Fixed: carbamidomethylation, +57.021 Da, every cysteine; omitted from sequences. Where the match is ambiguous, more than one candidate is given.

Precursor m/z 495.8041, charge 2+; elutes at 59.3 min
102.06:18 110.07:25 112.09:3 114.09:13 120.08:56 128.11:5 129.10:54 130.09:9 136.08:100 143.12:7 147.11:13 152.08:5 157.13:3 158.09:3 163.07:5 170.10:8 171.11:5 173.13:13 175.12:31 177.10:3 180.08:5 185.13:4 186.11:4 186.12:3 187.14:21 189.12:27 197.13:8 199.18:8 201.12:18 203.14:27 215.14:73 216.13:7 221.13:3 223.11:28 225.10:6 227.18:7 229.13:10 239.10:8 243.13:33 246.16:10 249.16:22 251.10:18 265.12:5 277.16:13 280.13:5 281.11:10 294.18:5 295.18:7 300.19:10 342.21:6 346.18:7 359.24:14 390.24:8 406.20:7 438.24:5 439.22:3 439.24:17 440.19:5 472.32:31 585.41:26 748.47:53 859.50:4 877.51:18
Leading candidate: LEYLLLAR (high, 99%)
Mods: none; Chemical formula: C47H79N11O12; Calculated monoisotopic mass: 989.5910 Da; Precursor error: +2.7 ppm; Backbone bonds with an ion: 7 of 7; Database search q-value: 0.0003; Protein's organism: Equus caballus; Neutral mass: 989.594 Da; Order not fixed by the main ion series: none
Annotated peaks:
* 175.12 = y1
* 246.16 = y2
* 359.24 = y3
* 472.32 = y4
* 585.41 = y5
* 748.47 = y6
* 877.51 = y7
* 243.13 = b2
* 406.20 = b3
* 158.09 = y1-17
* 229.13 = y2-17
* 342.21 = y3-17
* 859.50 = y7-18
* 215.14 = a2
* 157.13 = internal LA-28
* 185.13 = internal LA
* 199.18 = internal LL-28
* 227.18 = internal LL
* 249.16 = internal YL-28
* 277.16 = internal YL
* 390.24 = internal YLL
* 102.06 = imm E
* 112.09 = imm R-17
* 136.08 = imm Y

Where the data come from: Organism: Equus caballus. Recorded for this sample: material: synovial fluid; extract: ProteoMiner depleted. Enzyme used for proteolysis: trypsin. Spectra from Q Exactive.